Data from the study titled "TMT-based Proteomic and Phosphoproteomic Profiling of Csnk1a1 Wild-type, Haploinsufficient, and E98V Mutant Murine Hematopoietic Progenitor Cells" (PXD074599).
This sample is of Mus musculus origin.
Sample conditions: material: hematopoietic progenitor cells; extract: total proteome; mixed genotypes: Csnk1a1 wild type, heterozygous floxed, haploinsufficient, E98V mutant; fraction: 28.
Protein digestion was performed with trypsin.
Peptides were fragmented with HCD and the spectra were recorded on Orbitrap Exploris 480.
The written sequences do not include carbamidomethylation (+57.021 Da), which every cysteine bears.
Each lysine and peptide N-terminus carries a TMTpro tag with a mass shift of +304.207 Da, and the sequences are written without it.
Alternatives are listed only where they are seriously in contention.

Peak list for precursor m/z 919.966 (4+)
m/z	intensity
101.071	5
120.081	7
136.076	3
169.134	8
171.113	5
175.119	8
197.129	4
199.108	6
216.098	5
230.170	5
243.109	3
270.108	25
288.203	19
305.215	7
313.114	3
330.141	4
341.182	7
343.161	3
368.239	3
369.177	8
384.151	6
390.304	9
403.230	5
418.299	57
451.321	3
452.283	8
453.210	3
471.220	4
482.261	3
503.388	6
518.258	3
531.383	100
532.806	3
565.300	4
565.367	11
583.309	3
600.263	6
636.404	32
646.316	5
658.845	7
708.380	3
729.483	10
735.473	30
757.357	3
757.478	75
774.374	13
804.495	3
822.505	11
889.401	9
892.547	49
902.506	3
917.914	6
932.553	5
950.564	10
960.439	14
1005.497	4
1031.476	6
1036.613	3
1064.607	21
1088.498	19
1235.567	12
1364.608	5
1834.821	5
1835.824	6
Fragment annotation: 175.119 y(1) | 288.203 y(2) | 403.230 y(3) | 518.258 y(4) | 646.316 y(5) | 774.374 y(6) | 889.401 y(7) | 960.439 y(8) | 1031.476 y(9) | 1088.498 y(10) | 1235.567 y(11) | 1364.608 y(12) | 1834.821 y(17) | 917.914 y(17)++ | 452.283 b(1) | 565.367 b(2) | 636.404 b(3) | 735.473 b(4) | 822.505 b(5) | 950.564 b(6) | 1064.607 b(7) | 804.495 b(5)-H2O | 932.553 b(6)-H2O | 1036.613 a(7) | 270.108 int(PGD) | 330.141 int(SQN) | 343.161 int(PTGS) | 369.177 int(PGDV) | 384.151 int(NPGD) | 471.220 int(PTGSQ) | 482.261 int(PGDVL) | 583.309 int(PGDVLT) | 600.263 int(PTGSQE) | 101.071 Imm-Q | 120.081 Imm-F | 305.215 intact tag | 1835.824 y(17) M+1
Peptide: FLAVSQNPGDVLTPVPTGSQEFGAADQQDDLR
How sure: firm, 99%
Mods: only the fixed ones; Elemental formula: C154[13C]7H251N41[15N]2O55; Calculated mass: 3675.8341 Da; Matched intensity: 47%; Source protein: Golgin subfamily A member 2 (Golga2, Q921M4); Position in protein: 900-931; Organism: Mus musculus; Precursor neutral mass: 3675.835 Da